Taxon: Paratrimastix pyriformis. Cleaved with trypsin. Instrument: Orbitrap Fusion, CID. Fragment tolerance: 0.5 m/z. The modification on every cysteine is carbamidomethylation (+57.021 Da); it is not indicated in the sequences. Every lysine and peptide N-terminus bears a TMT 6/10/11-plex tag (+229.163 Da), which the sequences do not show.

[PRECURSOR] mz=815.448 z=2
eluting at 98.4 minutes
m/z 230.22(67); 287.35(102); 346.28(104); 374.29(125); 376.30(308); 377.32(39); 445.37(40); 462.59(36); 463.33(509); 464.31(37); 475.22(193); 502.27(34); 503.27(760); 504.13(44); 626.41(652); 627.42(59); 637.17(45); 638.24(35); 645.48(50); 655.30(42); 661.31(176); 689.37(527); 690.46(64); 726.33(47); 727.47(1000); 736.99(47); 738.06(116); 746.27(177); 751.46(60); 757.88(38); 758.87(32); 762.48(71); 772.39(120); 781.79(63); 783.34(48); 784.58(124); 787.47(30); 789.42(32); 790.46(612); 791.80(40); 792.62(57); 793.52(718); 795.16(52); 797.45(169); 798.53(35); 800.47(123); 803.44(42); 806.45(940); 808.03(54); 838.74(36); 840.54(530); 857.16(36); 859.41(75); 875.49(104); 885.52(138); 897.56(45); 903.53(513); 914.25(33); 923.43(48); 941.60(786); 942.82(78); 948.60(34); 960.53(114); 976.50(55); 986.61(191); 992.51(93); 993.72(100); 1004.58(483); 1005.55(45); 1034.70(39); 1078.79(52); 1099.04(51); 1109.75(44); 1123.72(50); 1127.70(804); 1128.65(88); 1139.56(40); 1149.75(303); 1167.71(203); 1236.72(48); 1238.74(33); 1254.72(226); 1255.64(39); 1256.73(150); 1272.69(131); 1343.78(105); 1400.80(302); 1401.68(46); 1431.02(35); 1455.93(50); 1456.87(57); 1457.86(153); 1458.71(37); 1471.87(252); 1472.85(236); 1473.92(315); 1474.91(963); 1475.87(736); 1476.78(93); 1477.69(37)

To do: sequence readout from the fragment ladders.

Neutral mass 1628.881 Da (precursor m/z 815.448, 2+).

Start at 19.018 (water plus a proton) and follow the y series from the C-terminus:
y1 376.30: +357.28 = K(+229.16)
y2 463.33: +87.03 = S
y3 626.41: +163.08 = Y
y4 727.47: +101.06 = T
y5 840.54: +113.07 = L/I
y6 941.60: +101.06 = T
y7 1127.70: +186.10 = W
y8 1256.73: +129.03 = E
y9 1343.78: +87.05 = S
What remains between the final y ion and the whole peptide (MH+)? 286.11 = G with the terminal +229.16

The b-ion series, read from the N-terminus, with a start of 1.007 (one proton):
b1 287.35: +286.34 = G with the terminal +229.16
b2 374.29: +86.94 = S
b3 503.27: +128.98 = E
b4 689.37: +186.10 = W
b5 790.46: +101.09 = T
b6 903.53: +113.07 = L/I
b7 1004.58: +101.05 = T
b8 1167.71: +163.13 = Y
b9 1254.72: +87.01 = S
MH+ less water exceeds the last b ion by 357.16, corresponding to K(+229.16)

Calculated mass 1628.882 Da; matched peptide GSEWTLTYSK. The ladders do not distinguish L from I.

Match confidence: 99%
Ions assigned:
m/z 287.35: b1
m/z 346.28: a2
m/z 374.29: b2
m/z 376.30: y1
m/z 377.32: y1 13C
m/z 445.37: y2-H2O
m/z 463.33: y2
m/z 464.31: y2 13C
m/z 475.22: a3
m/z 503.27: b3
m/z 504.13: b3 13C
m/z 626.41: y3
m/z 627.42: y3 13C
m/z 661.31: a4
m/z 689.37: b4
m/z 690.46: b4 13C
m/z 727.47: y4
m/z 762.48: a5
m/z 772.39: b5-H2O
m/z 790.46: b5
m/z 806.45: p-H2O^2+
m/z 840.54: y5
m/z 875.49: a6
m/z 885.52: b6-H2O
m/z 903.53: b6
m/z 941.60: y6
m/z 986.61: b7-H2O
m/z 1004.58: b7
m/z 1005.55: b7 13C
m/z 1109.75: y7-H2O
m/z 1127.70: y7
m/z 1128.65: y7 13C
m/z 1167.71: b8
m/z 1236.72: b9-H2O
m/z 1238.74: y8-H2O
m/z 1254.72: b9
m/z 1255.64: b9 13C
m/z 1256.73: y8
m/z 1343.78: y9